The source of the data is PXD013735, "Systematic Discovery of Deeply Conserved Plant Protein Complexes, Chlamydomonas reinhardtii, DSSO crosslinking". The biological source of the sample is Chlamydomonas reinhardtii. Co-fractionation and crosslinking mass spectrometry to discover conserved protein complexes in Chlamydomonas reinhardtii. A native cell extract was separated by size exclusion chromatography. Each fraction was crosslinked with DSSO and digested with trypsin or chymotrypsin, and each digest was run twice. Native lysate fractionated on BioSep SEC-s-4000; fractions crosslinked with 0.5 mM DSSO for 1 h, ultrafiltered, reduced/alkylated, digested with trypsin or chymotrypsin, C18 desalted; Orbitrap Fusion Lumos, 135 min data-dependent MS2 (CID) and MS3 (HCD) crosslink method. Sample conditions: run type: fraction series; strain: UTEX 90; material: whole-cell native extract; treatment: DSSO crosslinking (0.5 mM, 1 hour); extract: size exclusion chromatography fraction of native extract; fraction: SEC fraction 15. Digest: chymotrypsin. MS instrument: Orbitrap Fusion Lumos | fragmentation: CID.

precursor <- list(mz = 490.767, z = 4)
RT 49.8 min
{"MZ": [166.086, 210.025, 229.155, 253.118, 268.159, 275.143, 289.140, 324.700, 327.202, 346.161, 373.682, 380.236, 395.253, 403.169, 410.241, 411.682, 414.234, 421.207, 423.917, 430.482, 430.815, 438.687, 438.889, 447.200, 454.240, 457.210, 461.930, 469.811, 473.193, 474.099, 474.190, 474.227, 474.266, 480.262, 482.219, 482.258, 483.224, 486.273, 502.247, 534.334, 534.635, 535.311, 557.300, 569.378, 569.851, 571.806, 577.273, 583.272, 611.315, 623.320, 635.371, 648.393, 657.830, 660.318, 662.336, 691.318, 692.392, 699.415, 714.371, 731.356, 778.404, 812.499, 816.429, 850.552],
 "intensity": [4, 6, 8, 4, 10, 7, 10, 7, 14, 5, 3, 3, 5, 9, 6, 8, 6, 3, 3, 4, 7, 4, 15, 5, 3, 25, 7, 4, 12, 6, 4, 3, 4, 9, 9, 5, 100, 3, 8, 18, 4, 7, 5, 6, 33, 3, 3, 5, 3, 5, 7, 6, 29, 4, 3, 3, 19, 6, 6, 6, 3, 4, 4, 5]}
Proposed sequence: VHNPENMAEAQLLPRKL
ID confidence: 0.90
Chemical formula: C85H142N26O25S | Calculated mass: 1959.0360 Da | Intensity explained: 26% | Bonds covered: 5 of 16 | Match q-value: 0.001 | From protein: Uncharacterized protein (CHLRE_06g307750v5, A8IMR9) | Protein positions: 254-270 | Protein's organism: Chlamydomonas reinhardtii | Stretches of unproven order: V1-E5, A10-L17
Fragment matches:
* 289.140 = b5^2
* 346.161 = b6^2
* 380.236 = y10^3
* 403.169 = b7-17^2
* 411.682 = b7^2
* 423.917 = y11^3
* 438.687 = b8-17^2
* 447.200 = b8^2
* 461.930 = y12^3
* 469.811 = y8^2
* 534.334 = y9^2
* 569.851 = y10^2
* 577.273 = b5
* 635.371 = y11^2
* 691.318 = b6
* 692.392 = y12^2
* 850.552 = y7-17